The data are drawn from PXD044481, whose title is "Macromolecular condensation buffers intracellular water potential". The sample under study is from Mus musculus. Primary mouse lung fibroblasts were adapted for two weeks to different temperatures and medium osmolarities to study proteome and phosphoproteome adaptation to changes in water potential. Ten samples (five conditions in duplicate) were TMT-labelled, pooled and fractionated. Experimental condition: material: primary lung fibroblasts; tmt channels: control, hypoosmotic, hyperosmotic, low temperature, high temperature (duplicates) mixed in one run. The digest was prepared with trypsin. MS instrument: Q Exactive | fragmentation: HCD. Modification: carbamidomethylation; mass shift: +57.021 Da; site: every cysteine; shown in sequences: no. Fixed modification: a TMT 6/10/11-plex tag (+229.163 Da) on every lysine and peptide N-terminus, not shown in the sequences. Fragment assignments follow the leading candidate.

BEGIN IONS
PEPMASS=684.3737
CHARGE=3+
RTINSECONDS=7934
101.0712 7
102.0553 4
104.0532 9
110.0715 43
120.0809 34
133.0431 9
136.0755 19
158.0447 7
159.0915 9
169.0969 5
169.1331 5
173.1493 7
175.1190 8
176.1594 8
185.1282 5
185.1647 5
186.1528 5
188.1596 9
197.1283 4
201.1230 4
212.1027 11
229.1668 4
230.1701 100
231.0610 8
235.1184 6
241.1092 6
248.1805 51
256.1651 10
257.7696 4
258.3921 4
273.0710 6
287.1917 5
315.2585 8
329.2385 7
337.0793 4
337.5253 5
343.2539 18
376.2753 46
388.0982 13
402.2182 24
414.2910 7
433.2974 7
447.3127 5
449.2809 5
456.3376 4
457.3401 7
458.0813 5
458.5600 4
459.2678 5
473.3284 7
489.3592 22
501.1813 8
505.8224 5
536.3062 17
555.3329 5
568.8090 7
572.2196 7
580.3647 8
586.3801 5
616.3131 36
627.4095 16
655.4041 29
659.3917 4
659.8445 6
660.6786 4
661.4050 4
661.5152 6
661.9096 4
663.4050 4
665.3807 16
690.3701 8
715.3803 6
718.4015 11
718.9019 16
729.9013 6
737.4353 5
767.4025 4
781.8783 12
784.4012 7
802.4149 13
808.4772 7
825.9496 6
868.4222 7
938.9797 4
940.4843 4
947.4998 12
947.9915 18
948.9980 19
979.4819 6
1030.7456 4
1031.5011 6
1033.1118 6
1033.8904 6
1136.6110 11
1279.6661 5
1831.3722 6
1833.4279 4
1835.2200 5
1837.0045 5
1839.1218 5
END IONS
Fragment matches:
376.2753: y1 +K
489.3592: y2 +L
661.4050: y4 +GD
1136.6110: y8
568.8090: y8(2+)
718.4015: y11(2+) +VSI
287.1917: b1 +G
402.2182: b2 +D
616.3131: b4 +VD
715.3803: b5 +V
802.4149: b6 +S
586.3801: y3-H2O
767.4025: y12-NH3(2+)
784.4012: b6-H2O
230.1701: whole tag
718.9019: y11(2+) 13C
Leading candidate: GDVDVSIPNIEGDLK + a sodium ion in place of a proton (+21.982 Da) (site open) (fairly high)
Protein: AHNAK nucleoprotein (Ahnak, E9Q616)
Neutral mass: 2050.099 Da